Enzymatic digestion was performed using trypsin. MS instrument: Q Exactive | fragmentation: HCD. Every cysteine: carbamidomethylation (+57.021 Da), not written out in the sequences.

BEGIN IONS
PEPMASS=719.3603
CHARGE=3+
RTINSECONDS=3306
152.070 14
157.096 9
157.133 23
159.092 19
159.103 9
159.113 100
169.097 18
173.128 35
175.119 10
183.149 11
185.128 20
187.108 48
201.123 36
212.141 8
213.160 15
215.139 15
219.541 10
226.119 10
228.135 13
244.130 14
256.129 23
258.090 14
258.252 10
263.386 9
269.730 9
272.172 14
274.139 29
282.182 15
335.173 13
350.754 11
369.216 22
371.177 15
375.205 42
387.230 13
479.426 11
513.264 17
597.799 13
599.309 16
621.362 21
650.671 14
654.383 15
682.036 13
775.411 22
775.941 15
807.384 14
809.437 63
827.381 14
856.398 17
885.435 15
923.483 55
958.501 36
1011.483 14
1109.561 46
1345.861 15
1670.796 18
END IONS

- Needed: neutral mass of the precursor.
  Computed: 2155.059 Da. Method: (m/z − 1.00728) × 3.

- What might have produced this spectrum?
  1. SVSLVGDFNQWNPLSHPMK (prob. 99%)

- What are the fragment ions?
  375.205  y3
599.309  y5
809.437  y7
923.483  y8
1109.561  y9
807.384  y13++
1670.796  y14
885.435  y15++
187.108  b2
274.139  b3
387.230  b4
827.381  y14-NH3++
169.097  b2-H2O
256.129  b3-H2O
369.216  b4-H2O
159.113  a2
157.096  int VG
173.128  int SL-CO
201.123  int SL
213.160  int LV
159.092  imm. W

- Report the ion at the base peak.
  You are looking at a2 at m/z 159.113, which corresponds to the first 2 residues (SV), charge 1+, minus CO.